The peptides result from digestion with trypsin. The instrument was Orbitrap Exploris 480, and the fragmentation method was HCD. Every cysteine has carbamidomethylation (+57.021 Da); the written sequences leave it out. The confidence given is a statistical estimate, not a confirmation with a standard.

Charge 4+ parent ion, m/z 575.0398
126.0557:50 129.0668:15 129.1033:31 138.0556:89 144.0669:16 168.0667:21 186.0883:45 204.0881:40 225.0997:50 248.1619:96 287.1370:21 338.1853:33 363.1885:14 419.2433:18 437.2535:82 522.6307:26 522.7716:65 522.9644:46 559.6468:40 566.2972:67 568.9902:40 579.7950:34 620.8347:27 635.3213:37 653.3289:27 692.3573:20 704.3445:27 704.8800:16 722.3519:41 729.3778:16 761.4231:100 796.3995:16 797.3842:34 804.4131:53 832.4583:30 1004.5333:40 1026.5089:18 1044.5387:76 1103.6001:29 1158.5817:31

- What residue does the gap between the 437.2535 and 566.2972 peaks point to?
  The separation is 129.0437, consistent with glutamate (E) at residue mass 129.0426.

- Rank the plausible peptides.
    HSLVESSTGQINPDNNKIDTK	secure

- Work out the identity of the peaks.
  129.1033 = y1-H2O+ | 186.0883 = internal-GQ | 225.0997 = b2+ | 248.1619 = y2+ | 287.1370 = internal-TGQ | 338.1853 = b3+ | 363.1885 = y3+ | 419.2433 = b4-H2O+ | 437.2535 = b4+ | 522.7716 = y9++ | 566.2972 = b5+ | 579.7950 = y10++ | 635.3213 = b6-H2O+ | 653.3289 = b6+ | 722.3519 = b7-H2O+ | 832.4583 = y7+ | 1044.5387 = y9+ | 1158.5817 = y10+

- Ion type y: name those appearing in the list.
  y2, y3, y7, y9 and y10.

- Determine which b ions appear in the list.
  b2, b3, b4, b5 and b6.

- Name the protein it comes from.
  Protein 4.1 homolog isoform X1 (LOC113494423, A0A7E5VJS5), residues 2309 to 2329.